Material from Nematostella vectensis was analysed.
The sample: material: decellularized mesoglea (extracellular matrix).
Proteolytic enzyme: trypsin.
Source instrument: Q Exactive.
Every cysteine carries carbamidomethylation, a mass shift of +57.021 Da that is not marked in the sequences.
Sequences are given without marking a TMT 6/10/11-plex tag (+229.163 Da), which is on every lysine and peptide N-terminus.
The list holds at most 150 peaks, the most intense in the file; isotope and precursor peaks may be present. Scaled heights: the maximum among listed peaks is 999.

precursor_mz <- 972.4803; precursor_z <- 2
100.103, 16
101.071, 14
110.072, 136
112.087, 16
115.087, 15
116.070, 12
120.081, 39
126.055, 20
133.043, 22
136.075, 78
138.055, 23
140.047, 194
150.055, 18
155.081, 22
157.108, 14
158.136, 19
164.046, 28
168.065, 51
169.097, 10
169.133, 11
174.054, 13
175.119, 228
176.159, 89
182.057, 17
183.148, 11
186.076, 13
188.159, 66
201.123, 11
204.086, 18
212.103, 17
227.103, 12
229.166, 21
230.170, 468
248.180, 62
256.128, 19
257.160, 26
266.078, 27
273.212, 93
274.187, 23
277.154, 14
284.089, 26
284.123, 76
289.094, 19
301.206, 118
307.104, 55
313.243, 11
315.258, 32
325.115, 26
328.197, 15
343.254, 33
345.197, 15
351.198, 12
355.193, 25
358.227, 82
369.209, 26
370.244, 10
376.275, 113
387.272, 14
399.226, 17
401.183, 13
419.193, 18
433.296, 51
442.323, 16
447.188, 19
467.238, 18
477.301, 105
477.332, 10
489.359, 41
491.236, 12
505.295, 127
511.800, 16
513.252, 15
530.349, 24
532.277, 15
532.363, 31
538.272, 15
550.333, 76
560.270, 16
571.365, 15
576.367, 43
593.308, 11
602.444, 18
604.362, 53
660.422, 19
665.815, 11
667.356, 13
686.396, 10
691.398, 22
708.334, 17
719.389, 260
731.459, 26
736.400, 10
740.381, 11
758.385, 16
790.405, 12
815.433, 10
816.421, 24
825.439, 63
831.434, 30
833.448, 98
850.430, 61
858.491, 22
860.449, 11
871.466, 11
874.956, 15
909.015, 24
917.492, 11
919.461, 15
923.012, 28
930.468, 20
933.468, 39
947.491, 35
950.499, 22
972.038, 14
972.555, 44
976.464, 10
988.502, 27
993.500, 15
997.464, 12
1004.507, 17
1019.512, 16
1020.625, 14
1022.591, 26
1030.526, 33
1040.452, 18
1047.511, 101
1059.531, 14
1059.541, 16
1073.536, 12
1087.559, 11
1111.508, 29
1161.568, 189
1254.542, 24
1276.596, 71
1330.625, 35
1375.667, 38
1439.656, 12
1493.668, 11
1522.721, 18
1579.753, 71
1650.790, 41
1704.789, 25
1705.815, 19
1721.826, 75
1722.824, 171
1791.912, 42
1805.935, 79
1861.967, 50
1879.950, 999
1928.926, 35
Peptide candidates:
#1 AGFVDMM[+15.9949]NPGEYLVR	95%
#2 AGFVDM[+15.9949]MNPGEYLVR	5%
Modified residues: oxidation on M7 | Calculated monoisotopic mass: 1942.9484 Da | Matched intensity: 42% | Order not shown by the fragments: G10-E11
Fragment assignments, assuming the first: 175.119 y1; 274.187 y2; 387.272 y3; 550.333 y4; 736.400 y6; 833.448 y7; 947.491 y8; 1439.656 y12; 301.206 b1; 358.227 b2; 505.295 b3; 604.362 b4; 719.389 b5; 850.430 b6; 997.464 b7; 1111.508 b8; 157.108 y1-18; 257.160 y2-17; 370.244 y3-17; 815.433 y7-18; 816.421 y7-17; 930.468 y8-17; 1030.526 y9-64; 1161.568 y10-64; 1276.596 y11-64; 1375.667 y12-64; 1522.721 y13-64; 1579.753 y14-64; 933.468 b7-64; 1047.511 b8-64; 1330.625 b11-64; 273.212 a1; 477.301 a3; 576.367 a4; 691.398 a5; 284.123 internal PGE; 419.193 internal GFVD; 447.188 internal PGEY; 560.270 internal PGEYL; 112.087 immonium R-17; 120.081 immonium F; 136.075 immonium Y; 230.170 whole tag